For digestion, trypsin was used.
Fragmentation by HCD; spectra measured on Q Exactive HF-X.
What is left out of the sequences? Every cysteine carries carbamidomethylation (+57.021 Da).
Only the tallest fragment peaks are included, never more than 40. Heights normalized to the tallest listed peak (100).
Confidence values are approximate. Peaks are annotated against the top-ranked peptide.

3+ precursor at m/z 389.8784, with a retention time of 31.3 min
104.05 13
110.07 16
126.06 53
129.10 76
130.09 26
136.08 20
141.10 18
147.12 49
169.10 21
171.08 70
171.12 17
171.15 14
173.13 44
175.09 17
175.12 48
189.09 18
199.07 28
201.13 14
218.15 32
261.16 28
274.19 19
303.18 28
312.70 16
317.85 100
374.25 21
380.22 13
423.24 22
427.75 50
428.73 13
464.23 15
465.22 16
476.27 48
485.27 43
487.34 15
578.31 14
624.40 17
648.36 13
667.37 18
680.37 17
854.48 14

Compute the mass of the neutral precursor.
Take the m/z, subtract 1.00728, multiply what remains by 3, and you get 1166.613 Da.

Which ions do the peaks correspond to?
147.12 -> y1 +K, 261.16 -> y2 +N, 374.25 -> y3 +I, 487.34 -> y4 +L, 624.40 -> y5 +H, 312.70 -> y5(2+), 854.48 -> y7 +TE, 427.75 -> y7(2+), 476.27 -> y8(2+) +P, 317.85 -> y8(3+), 129.10 -> y1-H2O, 130.09 -> y1-NH3, 199.07 -> b2-H2O, 189.09 -> a2, 465.22 -> PTEH internal, 578.31 -> PTEHL internal, 110.07 -> imm H

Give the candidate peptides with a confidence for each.
ESPTEHLINK (0.99)